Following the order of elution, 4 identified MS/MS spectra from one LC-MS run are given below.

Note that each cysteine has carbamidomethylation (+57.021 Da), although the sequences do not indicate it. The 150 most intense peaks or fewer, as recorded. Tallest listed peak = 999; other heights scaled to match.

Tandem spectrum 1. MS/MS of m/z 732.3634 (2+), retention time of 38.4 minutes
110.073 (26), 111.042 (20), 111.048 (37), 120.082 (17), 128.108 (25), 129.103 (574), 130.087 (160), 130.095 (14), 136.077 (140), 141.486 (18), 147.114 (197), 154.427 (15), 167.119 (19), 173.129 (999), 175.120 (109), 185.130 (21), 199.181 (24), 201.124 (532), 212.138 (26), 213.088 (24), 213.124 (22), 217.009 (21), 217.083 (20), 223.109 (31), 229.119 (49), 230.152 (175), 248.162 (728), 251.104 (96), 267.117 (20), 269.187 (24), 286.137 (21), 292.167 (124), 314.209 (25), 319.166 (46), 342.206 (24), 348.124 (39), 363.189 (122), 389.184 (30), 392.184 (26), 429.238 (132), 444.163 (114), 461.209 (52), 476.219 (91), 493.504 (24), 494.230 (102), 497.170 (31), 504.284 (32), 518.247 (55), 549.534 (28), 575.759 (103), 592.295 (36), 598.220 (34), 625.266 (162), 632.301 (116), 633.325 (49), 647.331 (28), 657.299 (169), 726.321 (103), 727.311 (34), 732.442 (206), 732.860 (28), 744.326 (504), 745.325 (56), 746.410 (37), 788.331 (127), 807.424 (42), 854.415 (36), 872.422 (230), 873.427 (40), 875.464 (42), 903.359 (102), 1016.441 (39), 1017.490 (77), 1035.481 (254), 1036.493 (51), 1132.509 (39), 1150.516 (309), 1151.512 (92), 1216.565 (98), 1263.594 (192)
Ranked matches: {"SLIDYKSYMDTK": "confident, 99%"}
Peak labels: 129.103 is y1-H2O; 130.087 is y1-NH3; 136.077 is imm. Y; 147.114 is y1; 173.129 is a2; 201.124 is b2; 217.083 is internal DT; 223.109 is internal SY-CO; 229.119 is internal ID; 230.152 is y2-H2O; 248.162 is y2; 251.104 is internal SY; 292.167 is internal YK; 314.209 is b3; 342.206 is internal LID; 348.124 is internal MDT; 363.189 is y3; 392.184 is internal IDY; 429.238 is b4; 476.219 is y4-H2O; 494.230 is y4; 497.170 is internal SYMD; 518.247 is y8++; 575.759 is y9++; 592.295 is b5; 632.301 is y10++; 657.299 is y5; 726.321 is y6-H2O; 727.311 is y6-NH3; 744.326 is y6; 745.325 is y6 isotope; 807.424 is b7; 854.415 is y7-H2O; 872.422 is y7; 873.427 is y7 isotope; 1017.490 is y8-H2O; 1035.481 is y8; 1036.493 is y8 isotope; 1132.509 is y9-H2O; 1150.516 is y9; 1151.512 is y9 isotope; 1216.565 is b10; 1263.594 is y10

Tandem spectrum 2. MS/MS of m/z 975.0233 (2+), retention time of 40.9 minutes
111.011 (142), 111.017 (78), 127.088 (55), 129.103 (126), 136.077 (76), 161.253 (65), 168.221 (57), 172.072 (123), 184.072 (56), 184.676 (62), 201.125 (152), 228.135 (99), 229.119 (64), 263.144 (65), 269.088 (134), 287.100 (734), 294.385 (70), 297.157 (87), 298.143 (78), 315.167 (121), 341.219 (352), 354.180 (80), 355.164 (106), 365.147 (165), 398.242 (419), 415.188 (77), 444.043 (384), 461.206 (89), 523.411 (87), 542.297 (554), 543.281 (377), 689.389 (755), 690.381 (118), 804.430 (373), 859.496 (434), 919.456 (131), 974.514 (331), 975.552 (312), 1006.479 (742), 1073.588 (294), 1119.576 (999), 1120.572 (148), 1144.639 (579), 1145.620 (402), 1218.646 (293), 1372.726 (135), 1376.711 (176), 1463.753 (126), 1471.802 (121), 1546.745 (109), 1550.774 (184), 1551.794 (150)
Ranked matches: {"INSYVEVAVDGLPSETKK": "fairly confident, 90%"}
Peak labels: 129.103 is y1-H2O; 136.077 is imm. Y; 228.135 is b2; 297.157 is b3-H2O; 298.143 is b3-NH3; 315.167 is b3; 365.147 is internal NSY; 461.206 is b4-NH3; 543.281 is internal PSETK; 689.389 is y6; 859.496 is y8; 1073.588 is y10; 1144.639 is y11; 1372.726 is y13; 1471.802 is y14

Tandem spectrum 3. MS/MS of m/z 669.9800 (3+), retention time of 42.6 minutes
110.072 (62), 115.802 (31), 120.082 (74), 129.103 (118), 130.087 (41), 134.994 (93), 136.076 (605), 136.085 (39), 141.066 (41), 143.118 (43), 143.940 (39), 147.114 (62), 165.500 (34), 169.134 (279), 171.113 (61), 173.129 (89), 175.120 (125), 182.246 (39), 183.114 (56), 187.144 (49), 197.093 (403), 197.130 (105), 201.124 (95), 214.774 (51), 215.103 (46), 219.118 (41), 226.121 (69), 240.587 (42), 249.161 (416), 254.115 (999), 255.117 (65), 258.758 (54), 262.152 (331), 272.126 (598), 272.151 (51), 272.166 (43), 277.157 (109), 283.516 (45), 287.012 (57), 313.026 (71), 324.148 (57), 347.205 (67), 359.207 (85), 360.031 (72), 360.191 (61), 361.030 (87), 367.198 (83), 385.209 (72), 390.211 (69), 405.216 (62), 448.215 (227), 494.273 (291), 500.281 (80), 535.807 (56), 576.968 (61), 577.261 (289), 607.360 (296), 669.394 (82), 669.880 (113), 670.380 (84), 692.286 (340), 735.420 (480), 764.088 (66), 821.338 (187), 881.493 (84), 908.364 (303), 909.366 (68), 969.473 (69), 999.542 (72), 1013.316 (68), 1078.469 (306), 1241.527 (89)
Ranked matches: {"(ac)-ATGLGEPVYGLSEDEGESR": "confident, 99%"}
Peak labels: 136.076 is imm. Y; 143.118 is internal GL-CO; 169.134 is internal PV-CO; 171.113 is internal GL; 173.129 is internal LS-CO; 175.120 is y1; 183.114 is internal LS-H2O; 197.093 is b2-H2O; 197.130 is internal PV; 201.124 is internal LS; 215.103 is b2; 254.115 is b3-H2O; 255.117 is b3-H2O isotope; 262.152 is y2; 272.126 is b3; 360.191 is internal PVY; 367.198 is b4-H2O; 385.209 is b4; 448.215 is y4; 577.261 is y5; 692.286 is y6; 821.338 is y7; 908.364 is y8; 909.366 is y8 isotope; 969.473 is b10-H2O; 1078.469 is y10; 1241.527 is y11

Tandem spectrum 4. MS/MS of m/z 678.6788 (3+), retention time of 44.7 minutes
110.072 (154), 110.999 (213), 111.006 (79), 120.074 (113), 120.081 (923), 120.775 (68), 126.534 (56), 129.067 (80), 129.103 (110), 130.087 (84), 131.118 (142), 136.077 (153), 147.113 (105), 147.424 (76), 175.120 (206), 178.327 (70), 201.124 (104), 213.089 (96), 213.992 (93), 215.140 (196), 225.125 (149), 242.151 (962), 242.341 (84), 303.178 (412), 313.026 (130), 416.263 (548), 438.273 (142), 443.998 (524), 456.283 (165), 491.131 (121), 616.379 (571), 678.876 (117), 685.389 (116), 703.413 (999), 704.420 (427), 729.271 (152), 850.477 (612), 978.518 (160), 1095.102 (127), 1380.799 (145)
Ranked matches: {"LQITPDSN(deam)GEQFSSLIQR": "fairly confident, 90%", "LQITPDSNGEQ(deam)FSSLIQR": "doubtful, 10%"}
Peak labels for the leading candidate: 120.081 is imm. F; 175.120 is y1; 201.124 is internal SL; 213.089 is internal PD; 215.140 is internal IT; 225.125 is b2-NH3; 242.151 is b2; 303.178 is y2; 416.263 is y3; 438.273 is b4-H2O; 456.283 is b4; 616.379 is y5; 703.413 is y6; 704.420 is y6 isotope; 850.477 is y7

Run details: organism=Homo sapiens. Digested with trypsin. The experiment used HCD for fragmentation.